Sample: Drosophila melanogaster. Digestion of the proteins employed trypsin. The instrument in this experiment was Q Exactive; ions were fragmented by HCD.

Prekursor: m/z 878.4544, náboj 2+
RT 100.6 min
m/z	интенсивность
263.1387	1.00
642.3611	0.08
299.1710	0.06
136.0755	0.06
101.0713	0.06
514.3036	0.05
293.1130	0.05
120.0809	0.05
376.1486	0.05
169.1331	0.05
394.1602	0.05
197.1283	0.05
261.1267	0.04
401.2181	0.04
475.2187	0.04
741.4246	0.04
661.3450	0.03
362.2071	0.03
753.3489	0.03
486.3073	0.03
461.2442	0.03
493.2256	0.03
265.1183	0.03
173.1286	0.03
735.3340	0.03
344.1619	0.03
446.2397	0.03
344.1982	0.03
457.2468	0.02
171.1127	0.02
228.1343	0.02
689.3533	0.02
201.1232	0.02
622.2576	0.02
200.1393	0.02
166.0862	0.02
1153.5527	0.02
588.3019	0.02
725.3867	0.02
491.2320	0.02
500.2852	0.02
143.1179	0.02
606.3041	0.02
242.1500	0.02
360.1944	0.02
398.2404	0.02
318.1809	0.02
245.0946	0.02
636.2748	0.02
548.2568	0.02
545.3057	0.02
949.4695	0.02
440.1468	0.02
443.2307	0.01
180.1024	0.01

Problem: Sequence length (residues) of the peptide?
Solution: Length: 15 residues.

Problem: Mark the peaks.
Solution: 166.0862 y1 +F, 263.1387 y2 +P, 362.2071 y3 +V, 293.1130 b2 +YE, 394.1602 b3 +T, 493.2256 b4 +V, 753.3489 b6 +IM(ox), 949.4695 b8 +PV, 1153.5527 b10 +FG, 344.1982 y3-H2O, 376.1486 b3-H2O, 475.2187 b4-H2O, 588.3019 b5-H2O, 689.3533 b6-CH4SO, 735.3340 b6-H2O, 265.1183 a2, 143.1179 internal GI-CO, 169.1331 internal PV-CO, 171.1127 internal GI, 173.1286 internal TV-CO, 197.1283 internal PV, 200.1393 internal QV-CO, 201.1232 internal TV, 228.1343 internal QV, 242.1500 internal IQ, 245.0946 internal M(ox)P, 261.1267 internal IM(ox), 299.1710 internal GIQ, 318.1809 internal FGI, 344.1619 internal M(ox)PV, 360.1944 internal VIM(ox), 398.2404 internal GIQV, 401.2181 internal PVFG, 446.2397 internal FGIQ, 457.2468 internal VIM(ox)P, 461.2442 internal TVIM(ox), 491.2320 internal M(ox)PVF, 514.3036 internal PVFGI, 642.3611 internal PVFGIQ, 101.0713 immonium Q, 120.0809 immonium F, 136.0755 immonium Y

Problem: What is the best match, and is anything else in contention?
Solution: {"YETVIM(ox)PVFGIQVPF": "confident"}